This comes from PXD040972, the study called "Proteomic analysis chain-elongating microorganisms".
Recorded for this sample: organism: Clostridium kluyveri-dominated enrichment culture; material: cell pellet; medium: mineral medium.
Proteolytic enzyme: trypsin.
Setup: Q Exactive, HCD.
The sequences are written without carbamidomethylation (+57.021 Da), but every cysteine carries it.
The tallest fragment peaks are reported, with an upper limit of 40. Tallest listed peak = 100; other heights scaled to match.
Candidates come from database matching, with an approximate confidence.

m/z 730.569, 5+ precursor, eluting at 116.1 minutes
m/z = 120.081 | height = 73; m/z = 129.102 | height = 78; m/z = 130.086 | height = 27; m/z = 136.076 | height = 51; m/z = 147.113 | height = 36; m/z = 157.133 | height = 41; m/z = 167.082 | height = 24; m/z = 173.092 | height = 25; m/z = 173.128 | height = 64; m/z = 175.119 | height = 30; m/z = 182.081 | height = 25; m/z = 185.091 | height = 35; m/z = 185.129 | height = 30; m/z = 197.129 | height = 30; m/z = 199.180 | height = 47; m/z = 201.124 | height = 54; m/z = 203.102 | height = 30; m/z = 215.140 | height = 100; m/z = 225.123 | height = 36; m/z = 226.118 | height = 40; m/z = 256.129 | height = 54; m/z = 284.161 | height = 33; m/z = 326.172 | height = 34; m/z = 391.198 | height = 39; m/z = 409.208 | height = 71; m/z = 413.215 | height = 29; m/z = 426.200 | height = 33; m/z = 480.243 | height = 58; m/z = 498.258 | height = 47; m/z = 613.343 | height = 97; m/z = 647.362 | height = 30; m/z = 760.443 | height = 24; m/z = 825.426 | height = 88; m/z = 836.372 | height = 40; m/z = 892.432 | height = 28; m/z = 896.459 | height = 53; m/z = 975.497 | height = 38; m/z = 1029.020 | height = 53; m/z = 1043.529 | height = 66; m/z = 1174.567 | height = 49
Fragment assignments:
  175.119 y1
  613.343 y5
  825.426 y7
  413.215 y7^2
  896.459 y8
  1043.529 y9
  1174.567 y10
  1029.020 y18^2
  225.123 b2-18
  326.172 b3-18
  498.258 b5-18
  215.140 a2
  157.133 int. AI-28
  173.092 int. TA
  173.128 int. IS-28
  185.091 int. TT-18
  185.129 int. AI
  197.129 int. PV
  201.124 int. IS
  203.102 int. TT
  120.081 Imm-F
Best hit: ELTTAIISTVTEEGFPHAMPVHLMFAPDHSTIR (prob. 60%)
Precursor neutral mass: 3647.809 Da